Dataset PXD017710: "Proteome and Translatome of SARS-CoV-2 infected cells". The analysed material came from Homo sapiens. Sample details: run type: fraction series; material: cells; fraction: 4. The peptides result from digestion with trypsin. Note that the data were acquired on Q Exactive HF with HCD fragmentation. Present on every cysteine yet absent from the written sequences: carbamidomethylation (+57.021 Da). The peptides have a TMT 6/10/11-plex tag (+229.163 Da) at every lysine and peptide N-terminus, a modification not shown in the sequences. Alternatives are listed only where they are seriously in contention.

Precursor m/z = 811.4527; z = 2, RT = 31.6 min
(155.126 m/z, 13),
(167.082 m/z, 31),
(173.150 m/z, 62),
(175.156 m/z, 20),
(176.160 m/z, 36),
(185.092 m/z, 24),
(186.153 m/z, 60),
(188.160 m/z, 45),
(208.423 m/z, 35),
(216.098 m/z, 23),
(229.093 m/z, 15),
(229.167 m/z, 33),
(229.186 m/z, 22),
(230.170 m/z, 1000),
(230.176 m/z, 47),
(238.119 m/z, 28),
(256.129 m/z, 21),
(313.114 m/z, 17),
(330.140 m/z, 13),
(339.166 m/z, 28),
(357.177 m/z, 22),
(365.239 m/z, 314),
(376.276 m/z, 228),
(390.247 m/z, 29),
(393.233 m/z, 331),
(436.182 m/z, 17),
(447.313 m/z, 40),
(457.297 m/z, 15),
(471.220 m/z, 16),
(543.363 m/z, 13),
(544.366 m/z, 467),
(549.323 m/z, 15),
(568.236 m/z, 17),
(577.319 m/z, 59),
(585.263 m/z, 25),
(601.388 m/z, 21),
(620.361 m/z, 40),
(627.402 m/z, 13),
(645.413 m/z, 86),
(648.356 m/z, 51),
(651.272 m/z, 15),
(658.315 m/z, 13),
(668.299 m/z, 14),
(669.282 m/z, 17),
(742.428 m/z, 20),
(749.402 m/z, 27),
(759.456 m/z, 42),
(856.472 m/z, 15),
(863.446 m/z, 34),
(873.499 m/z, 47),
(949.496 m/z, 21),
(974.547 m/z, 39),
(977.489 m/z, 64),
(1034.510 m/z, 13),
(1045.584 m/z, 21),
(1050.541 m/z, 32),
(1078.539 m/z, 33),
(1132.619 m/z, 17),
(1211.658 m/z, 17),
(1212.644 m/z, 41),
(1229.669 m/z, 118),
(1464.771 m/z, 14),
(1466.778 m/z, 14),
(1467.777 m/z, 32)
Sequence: YPSATNNTPAK
Posterior probability: 99%
Competing matches: none found
Mods: only the fixed ones | Chemical formula: C66[13C]8H118N16[15N]2O22 | Theoretical neutral mass: 1620.8877 Da | Precursor error: +1.9 ppm | Bond coverage: 10 of 10 | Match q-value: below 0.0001 | Protein: Gem-associated protein 5 (GEMIN5, Q8TEQ6) | Residues: 1188-1198 | Organism: Homo sapiens | Observed mass: 1620.891 Da | Order not fixed by the main ion series: none
Annotation:
| m/z | ion |
|---|---|
| 167.082 | internal PS-H2O |
| 185.092 | internal PS |
| 216.098 | internal TN |
| 229.093 | internal NN |
| 230.170 | cleaved tag |
| 238.119 | internal PSA-H2O |
| 256.129 | internal PSA |
| 330.140 | internal TNN |
| 357.177 | internal PSAT |
| 365.239 | a1 |
| 376.276 | y1 |
| 393.233 | b1 |
| 447.313 | y2 |
| 471.220 | internal PSATN |
| 544.366 | y3 |
| 549.323 | a3 |
| 577.319 | b3 |
| 585.263 | internal PSATNN |
| 620.361 | a4 |
| 627.402 | y4-H2O |
| 645.413 | y4 |
| 648.356 | b4 |
| 742.428 | y5-NH3 |
| 749.402 | b5 |
| 759.456 | y5 |
| 856.472 | y6-NH3 |
| 863.446 | b6 |
| 873.499 | y6 |
| 949.496 | a7 |
| 974.547 | y7 |
| 977.489 | b7 |
| 1045.584 | y8 |
| 1050.541 | a8 |
| 1078.539 | b8 |
| 1132.619 | y9 |
| 1211.658 | y10-H2O |
| 1212.644 | y10-NH3 |
| 1229.669 | y10 |